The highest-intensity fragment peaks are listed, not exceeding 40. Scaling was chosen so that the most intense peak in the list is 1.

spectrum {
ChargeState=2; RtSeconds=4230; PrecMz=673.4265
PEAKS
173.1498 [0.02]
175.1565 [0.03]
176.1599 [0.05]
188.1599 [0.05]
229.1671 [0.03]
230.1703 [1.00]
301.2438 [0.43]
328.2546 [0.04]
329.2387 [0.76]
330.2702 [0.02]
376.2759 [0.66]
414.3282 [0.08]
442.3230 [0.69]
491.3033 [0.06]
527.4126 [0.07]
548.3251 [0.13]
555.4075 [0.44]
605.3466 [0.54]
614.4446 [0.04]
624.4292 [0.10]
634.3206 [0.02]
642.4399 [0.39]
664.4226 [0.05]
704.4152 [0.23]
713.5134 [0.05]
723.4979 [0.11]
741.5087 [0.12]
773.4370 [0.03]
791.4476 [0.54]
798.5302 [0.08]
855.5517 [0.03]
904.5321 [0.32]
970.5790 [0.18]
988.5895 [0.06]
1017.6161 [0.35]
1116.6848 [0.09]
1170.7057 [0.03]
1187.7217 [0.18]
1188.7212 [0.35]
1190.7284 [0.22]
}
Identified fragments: 376.2759 y1 | 491.3033 y2 | 548.3251 y3 | 605.3466 y4 | 704.4152 y5 | 791.4476 y6 | 904.5321 y7 | 1017.6161 y8 | 329.2387 b1 | 442.3230 b2 | 555.4075 b3 | 642.4399 b4 | 741.5087 b5 | 798.5302 b6 | 855.5517 b7 | 970.5790 b8 | 773.4370 y6-H2O | 624.4292 b4-H2O | 723.4979 b5-H2O | 301.2438 a1 | 414.3282 a2 | 527.4126 a3 | 614.4446 a4 | 713.5134 a5 | 664.4226 precursor-H2O++ | 230.1703 tag ion
Top hit: [TMT6plex]-VLLSVGGDK[TMT6plex]
Conf.: near certain, 99%
Not ruled out: none close
Theoretical neutral mass: 1344.8382 Da | Precursor mass error: +0.1 ppm | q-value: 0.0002 | Stretches of unproven order: none

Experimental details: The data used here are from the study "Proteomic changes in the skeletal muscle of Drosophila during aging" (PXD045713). organism=Drosophila melanogaster. The sample: run type: fraction series; strain: w1118; material: thorax (skeletal muscle), male; mixed conditions: age 1 week and 8 weeks; fraction: 11. Proteolysis was carried out with trypsin. Spectra were acquired by HCD fragmentation; the instrument was Orbitrap Fusion.